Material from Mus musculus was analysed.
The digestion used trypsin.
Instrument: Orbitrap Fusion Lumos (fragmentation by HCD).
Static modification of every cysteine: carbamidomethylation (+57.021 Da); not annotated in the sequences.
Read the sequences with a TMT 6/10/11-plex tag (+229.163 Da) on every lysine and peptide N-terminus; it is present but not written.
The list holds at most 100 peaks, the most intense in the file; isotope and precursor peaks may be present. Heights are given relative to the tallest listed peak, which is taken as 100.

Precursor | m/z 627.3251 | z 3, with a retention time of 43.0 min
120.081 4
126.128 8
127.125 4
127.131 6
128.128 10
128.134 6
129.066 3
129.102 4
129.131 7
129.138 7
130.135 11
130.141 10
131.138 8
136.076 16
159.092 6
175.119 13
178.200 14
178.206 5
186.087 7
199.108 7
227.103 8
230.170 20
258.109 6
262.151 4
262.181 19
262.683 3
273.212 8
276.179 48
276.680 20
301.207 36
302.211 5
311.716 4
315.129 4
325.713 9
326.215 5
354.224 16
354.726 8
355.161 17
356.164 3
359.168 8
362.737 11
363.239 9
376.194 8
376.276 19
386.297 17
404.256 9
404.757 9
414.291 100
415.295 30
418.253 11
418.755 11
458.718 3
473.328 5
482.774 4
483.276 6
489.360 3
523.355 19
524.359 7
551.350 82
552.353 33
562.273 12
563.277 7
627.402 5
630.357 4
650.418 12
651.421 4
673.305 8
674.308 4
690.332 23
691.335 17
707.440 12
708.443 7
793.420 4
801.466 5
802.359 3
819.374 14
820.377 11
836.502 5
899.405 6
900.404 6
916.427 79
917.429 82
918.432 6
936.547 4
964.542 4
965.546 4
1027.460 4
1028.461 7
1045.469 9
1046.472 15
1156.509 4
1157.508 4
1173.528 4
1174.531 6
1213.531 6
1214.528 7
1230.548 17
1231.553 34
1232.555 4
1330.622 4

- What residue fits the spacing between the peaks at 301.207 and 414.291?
  Gap of 113.084 observed, consistent with residue mass 113.084 for leucine or isoleucine (L/I).

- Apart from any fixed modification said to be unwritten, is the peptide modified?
  No, none.

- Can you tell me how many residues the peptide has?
  14 residues.

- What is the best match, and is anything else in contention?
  {"AIHVGQEPEQWNSR": 0.99}

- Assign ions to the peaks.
  reporter 126.128 | reporter 127.125 | reporter 127.131 | reporter 128.128 | reporter 128.134 | reporter 129.131 | reporter 129.138 | reporter 130.135 | reporter 130.141 | reporter 131.138 | immonium W 159.092 | y1 175.119 | internal-GQ 186.087 | internal-EP-CO 199.108 | internal-EP 227.103 | cleaved tag 230.170 | internal-QE 258.109 | y2 262.151 | a1 273.212 | b3^2+ 276.179 | b3^2+ 13C 276.680 | b1 301.207 | b1 13C 302.211 | internal-GQE 315.129 | b4^2+ 325.713 | b4^2+ 13C 326.215 | b5^2+ 354.224 | b5^2+ 13C 354.726 | internal-QEP 355.161 | internal-QEP 13C 356.164 | y3-NH3 359.168 | y3 376.194 | a2 386.297 | b2 414.291 | b2 13C 415.295 | b6^2+ 418.253 | b6^2+ 13C 418.755 | y7^2+ 458.718 | b7^2+ 482.774 | a3 523.355 | a3 13C 524.359 | b3 551.350 | b3 13C 552.353 | y4 562.273 | y4 13C 563.277 | b4 650.418 | b4 13C 651.421 | y5-NH3 673.305 | y5-NH3 13C 674.308 | y5 690.332 | y5 13C 691.335 | b5 707.440 | b5 13C 708.443 | y6 819.374 | y6 13C 820.377 | y7-NH3 899.405 | y7-NH3 13C 900.404 | y7 916.427 | y7 13C 917.429 | y7 13C2 918.432 | a7 936.547 | b7 964.542 | b7 13C 965.546 | y8-H2O 1027.460 | y8 1045.469 | y9-NH3 1156.509 | y9-NH3 13C 1157.508 | y9 1173.528 | y10-NH3 1213.531 | y10-NH3 13C 1214.528 | y10 1230.548

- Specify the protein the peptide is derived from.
  Cystathionine gamma-lyase (Cth, Q8VCN5), residues 21 to 34.

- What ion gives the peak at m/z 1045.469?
  m/z 1045.469 is y8: the last 8 residues (EPEQWNSR), charge 1+.

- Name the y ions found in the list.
  y1, y2, y3, y4, y5, y6, y7, y8, y9 and y10.